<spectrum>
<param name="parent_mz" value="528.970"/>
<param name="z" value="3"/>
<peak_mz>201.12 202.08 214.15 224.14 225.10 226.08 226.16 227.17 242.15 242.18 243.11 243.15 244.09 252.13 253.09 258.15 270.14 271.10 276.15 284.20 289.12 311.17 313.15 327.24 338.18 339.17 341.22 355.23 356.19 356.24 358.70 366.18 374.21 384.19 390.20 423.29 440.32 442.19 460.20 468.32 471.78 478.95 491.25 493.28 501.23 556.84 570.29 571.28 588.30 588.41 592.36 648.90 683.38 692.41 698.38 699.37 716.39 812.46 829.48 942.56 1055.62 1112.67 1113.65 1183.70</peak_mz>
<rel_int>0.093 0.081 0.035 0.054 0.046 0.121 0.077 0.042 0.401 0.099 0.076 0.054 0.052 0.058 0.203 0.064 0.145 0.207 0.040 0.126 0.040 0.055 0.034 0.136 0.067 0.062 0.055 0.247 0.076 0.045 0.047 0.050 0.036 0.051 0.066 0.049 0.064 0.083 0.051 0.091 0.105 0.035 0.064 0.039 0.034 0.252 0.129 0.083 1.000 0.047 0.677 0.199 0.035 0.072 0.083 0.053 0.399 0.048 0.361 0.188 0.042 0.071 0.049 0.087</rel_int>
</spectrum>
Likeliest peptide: GGSSIAGLLLKPTNEK
Confidence in the match: 99%
Modifications: none
Chemical formula: C69H121N19O23
Intensity explained: 66%
Bond coverage: 11 of 15
Order not fixed by the main ion series: G1-S3, G7-L8, E15-K16
Labelled peaks:
| m/z | ion |
|---|---|
| 202.08 | b3 |
| 242.15 | IAG internal |
| 258.15 | y2-H2O |
| 271.10 | b4-H2O |
| 276.15 | y2 |
| 284.20 | GLL internal |
| 289.12 | b4 |
| 313.15 | PTN internal |
| 358.70 | y6²⁺ |
| 384.19 | b5-H2O |
| 390.20 | y3 |
| 471.78 | y8²⁺ |
| 491.25 | y4 |
| 556.84 | y10²⁺ |
| 570.29 | y5-H2O |
| 571.28 | y5-NH3 |
| 588.30 | y5 |
| 592.36 | y11²⁺ |
| 648.90 | y12²⁺ |
| 692.41 | y13²⁺ |
| 698.38 | y6-H2O |
| 699.37 | y6-NH3 |
| 716.39 | y6 |
| 812.46 | y7-NH3 |
| 829.48 | y7 |
| 942.56 | y8 |
| 1112.67 | y10 |
| 1183.70 | y11 |

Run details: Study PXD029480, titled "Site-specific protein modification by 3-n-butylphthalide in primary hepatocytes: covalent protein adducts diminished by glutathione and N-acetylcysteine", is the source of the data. The sample was obtained from Rattus norvegicus. Digestion of the proteins employed trypsin. What were the spectra measured on? Q Exactive HF-X.